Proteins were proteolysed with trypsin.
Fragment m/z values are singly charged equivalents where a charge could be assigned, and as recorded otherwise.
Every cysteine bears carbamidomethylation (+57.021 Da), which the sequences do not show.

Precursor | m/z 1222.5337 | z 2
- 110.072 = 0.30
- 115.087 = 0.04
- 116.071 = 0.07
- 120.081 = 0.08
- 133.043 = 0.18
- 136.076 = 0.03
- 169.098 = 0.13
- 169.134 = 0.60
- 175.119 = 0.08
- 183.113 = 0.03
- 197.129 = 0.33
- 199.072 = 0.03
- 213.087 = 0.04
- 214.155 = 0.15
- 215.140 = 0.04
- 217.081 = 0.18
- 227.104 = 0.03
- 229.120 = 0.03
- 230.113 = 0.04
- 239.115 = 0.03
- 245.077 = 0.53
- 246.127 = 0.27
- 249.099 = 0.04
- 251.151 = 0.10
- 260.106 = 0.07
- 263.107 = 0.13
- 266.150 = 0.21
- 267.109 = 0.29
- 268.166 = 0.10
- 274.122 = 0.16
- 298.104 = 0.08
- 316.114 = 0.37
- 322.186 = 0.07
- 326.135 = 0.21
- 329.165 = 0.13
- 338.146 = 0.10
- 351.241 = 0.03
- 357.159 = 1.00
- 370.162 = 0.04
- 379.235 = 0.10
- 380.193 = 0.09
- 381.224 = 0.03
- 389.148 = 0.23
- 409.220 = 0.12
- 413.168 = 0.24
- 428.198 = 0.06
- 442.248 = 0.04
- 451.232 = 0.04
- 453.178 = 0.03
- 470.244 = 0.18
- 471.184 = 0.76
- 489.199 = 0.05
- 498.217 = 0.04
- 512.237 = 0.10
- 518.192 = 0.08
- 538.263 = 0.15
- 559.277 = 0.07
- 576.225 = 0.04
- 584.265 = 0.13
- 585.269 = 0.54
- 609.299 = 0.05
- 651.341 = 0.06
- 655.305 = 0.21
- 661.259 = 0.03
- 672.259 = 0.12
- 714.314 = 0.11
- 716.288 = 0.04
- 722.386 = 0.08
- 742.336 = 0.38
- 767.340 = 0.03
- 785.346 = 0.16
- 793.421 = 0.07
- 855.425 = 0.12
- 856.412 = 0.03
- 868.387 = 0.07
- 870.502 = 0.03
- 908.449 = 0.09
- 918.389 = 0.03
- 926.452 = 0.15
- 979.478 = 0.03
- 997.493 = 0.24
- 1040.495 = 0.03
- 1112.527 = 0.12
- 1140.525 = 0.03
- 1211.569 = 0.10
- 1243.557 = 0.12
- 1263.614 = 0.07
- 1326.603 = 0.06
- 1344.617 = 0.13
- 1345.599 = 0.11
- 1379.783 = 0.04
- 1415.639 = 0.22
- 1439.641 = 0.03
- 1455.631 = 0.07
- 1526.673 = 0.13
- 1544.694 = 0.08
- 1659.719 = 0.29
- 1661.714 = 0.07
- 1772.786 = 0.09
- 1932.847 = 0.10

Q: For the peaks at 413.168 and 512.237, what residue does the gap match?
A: The spacing of 99.069 matches valine (V), whose residue mass is 99.068.

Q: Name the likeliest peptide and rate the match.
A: DEAPVCIDEATMDAALSALHEAD [99%]

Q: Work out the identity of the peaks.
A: 471.184 (y4) | 584.265 (y5) | 655.305 (y6) | 742.336 (y7) | 855.425 (y8) | 926.452 (y9) | 997.493 (y10) | 1112.527 (y11) | 1243.557 (y12) | 1344.617 (y13) | 1415.639 (y14) | 1544.694 (y15) | 1659.719 (y16) | 1772.786 (y17) | 1932.847 (y18) | 245.077 (b2) | 316.114 (b3) | 413.168 (b4) | 512.237 (b5) | 672.259 (b6) | 785.346 (b7) | 453.178 (y4-H2O) | 908.449 (y9-H2O) | 979.478 (y10-H2O) | 1326.603 (y13-H2O) | 1526.673 (y15-H2O) | 298.104 (b3-H2O) | 767.340 (b7-H2O) | 217.081 (a2) | 169.098 (internal AP) | 169.134 (internal PV-CO) | 197.129 (internal PV) | 229.120 (internal ID) | 239.115 (internal HE-CO) | 246.127 (internal CI-CO) | 249.099 (internal HE-H2O) | 251.151 (internal LH) | 260.106 (internal VC) | 267.109 (internal HE) | 268.166 (internal APV) | 274.122 (internal CI) | 322.186 (internal ALH) | 338.146 (internal HEA) | 357.159 (internal PVC) | 380.193 (internal LHE) | 389.148 (internal CID) | 409.220 (internal SALH) | 428.198 (internal APVC) | 451.232 (internal ALHE) | 470.244 (internal PVCI) | 518.192 (internal CIDE) | 585.269 (internal PVCID) | 714.314 (internal PVCIDE) | 110.072 (immonium H) | 133.043 (immonium C(cam))